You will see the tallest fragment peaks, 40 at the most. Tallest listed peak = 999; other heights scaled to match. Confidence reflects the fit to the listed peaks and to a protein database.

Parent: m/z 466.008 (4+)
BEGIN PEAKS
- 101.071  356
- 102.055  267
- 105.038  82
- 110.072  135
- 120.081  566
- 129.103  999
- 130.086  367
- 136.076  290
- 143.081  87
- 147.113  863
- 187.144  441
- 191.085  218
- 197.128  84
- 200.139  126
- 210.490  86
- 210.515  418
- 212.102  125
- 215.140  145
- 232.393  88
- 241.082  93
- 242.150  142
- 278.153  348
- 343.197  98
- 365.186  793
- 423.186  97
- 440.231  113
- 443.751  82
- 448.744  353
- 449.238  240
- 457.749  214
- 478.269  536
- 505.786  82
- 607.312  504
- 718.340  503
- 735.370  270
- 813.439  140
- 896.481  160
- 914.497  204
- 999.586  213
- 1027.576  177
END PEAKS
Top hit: AKKDELQTIVQELSMK (99%)
Bond coverage: 11 of 15 | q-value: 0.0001 | Measured neutral mass: 1860.003 Da | Order not fixed by the main ion series: A1-K2, K3-L6
Peak labels: 147.113 is y(1), 278.153 is y(2), 365.186 is y(3), 478.269 is y(4), 607.312 is y(5), 735.370 is y(6), 200.139 is b(2), 343.197 is b(6)(2+), 813.439 is b(7), 914.497 is b(8), 457.749 is b(8)(2+), 1027.576 is b(9), 129.103 is y(1)-H2O, 130.086 is y(1)-NH3, 718.340 is y(6)-NH3, 896.481 is b(8)-H2O, 448.744 is b(8)-H2O(2+), 449.238 is b(8)-NH3(2+), 505.786 is b(9)-NH3(2+), 999.586 is a(9), 187.144 is int(TI-CO), 197.128 is int(TI-H2O), 215.140 is int(TI), 242.150 is int(LQ), 101.071 is imm. Q, 102.055 is imm. E

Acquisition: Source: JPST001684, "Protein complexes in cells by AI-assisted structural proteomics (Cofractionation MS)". In terms of species, the sample is from Bacillus subtilis subsp. subtilis str. 168. Peptides were produced with trypsin as the protease. The mass spectrometer was Q Exactive.